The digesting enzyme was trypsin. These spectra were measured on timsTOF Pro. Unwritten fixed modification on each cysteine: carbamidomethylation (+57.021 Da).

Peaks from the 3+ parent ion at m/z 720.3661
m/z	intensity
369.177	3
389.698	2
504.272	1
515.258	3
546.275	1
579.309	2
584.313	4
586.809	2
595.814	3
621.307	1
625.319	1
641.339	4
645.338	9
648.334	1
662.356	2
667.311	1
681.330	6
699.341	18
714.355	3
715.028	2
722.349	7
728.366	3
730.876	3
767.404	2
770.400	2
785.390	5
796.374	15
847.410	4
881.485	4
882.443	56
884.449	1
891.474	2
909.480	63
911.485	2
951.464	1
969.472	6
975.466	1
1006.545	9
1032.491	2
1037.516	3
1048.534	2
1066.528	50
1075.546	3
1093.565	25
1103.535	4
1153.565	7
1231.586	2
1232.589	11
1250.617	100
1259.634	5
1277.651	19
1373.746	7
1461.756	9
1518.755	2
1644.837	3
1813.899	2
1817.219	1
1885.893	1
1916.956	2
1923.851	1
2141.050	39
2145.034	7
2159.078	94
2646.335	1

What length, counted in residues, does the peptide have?
23 amino acid residues.

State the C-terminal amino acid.
R = arginine.

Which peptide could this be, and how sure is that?
SRSPSPSPLPSPSPGSGPSAGPR (0.99)

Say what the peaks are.
y(6) at 584.313, y(7) at 641.339, y(8) at 728.366, y(9) at 785.390, y(10) at 882.443, y(11) at 969.472, y(12) at 1066.528, y(13) at 1153.565, y(14) at 1250.617, y(16)^2+ at 730.876, y(18) at 1644.837, b(5) at 515.258, b(7) at 699.341, b(9) at 909.480, b(10) at 1006.545, b(11) at 1093.565, b(12)^2+ at 595.814, b(13) at 1277.651, b(16) at 1518.755, y(11)-H2O at 951.464, y(12)-H2O at 1048.534, y(14)-H2O at 1232.589, b(7)-H2O at 681.330, b(8)-H2O^2+ at 389.698, b(9)-H2O at 891.474, b(11)-H2O at 1075.546, b(12)-H2O^2+ at 586.809, b(13)-H2O at 1259.634, b(20)-NH3 at 1813.899, a(9) at 881.485, parent-H2O^3+ at 714.355, parent at 2159.078, int. SPSP at 369.177

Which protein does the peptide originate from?
SH3 and multiple ankyrin repeat domains protein 3 (Shank3, Q4ACU6), residues 1634 to 1656.

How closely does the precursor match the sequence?
The computed m/z is 720.3662; the error is therefore -0.1 ppm.